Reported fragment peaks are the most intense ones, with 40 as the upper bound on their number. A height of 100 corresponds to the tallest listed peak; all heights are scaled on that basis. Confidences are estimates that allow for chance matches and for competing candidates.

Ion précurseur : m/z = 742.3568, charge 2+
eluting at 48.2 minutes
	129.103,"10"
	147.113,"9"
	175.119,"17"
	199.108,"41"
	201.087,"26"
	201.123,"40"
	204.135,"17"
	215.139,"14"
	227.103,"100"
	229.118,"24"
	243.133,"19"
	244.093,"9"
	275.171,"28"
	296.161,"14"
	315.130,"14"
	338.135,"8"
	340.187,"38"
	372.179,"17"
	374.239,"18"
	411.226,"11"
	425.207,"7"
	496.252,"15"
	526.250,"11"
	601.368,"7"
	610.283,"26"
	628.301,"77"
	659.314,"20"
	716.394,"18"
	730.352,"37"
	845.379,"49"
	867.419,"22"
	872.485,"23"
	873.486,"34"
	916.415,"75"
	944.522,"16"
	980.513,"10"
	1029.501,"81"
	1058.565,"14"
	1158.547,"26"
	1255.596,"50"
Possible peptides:
- VEPELADAYYASR	0.99
Molecular formula: C66H98N16O23; Calculated monoisotopic mass: 1482.6991 Da; Precursor error: -0.0 ppm; Intensity explained: 68%; Bonds covered: 9 of 12; Precursor neutral mass: 1482.699 Da; Order not shown by the fragments: V1-E2, Y10-S12
Labelled peaks: y1 = 175.119; EP-CO internal = 199.108; a2 = 201.123; EL-CO internal = 215.139; EP internal = 227.103; b2 = 229.118; EL internal = 243.133; PEL internal = 340.187; PELA internal = 411.226; y4 = 496.252; PELAD internal = 526.250; y11++ = 628.301; y5 = 659.314; y6 = 730.352; y7 = 845.379; y8 = 916.415; y9 = 1029.501; y10 = 1158.547; y11 = 1255.596

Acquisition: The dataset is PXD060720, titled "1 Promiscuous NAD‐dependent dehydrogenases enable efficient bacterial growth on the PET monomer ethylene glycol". Material from Paracoccus denitrificans SD1 was analysed. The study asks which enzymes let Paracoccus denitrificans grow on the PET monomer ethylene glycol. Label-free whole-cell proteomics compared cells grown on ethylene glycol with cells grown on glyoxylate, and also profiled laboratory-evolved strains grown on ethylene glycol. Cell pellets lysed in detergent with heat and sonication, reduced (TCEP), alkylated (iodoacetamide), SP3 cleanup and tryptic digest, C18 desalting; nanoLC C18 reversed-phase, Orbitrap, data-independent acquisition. Sample conditions: material: cells. Proteolytic enzyme: trypsin. Run on Orbitrap Exploris 480, fragmented with HCD.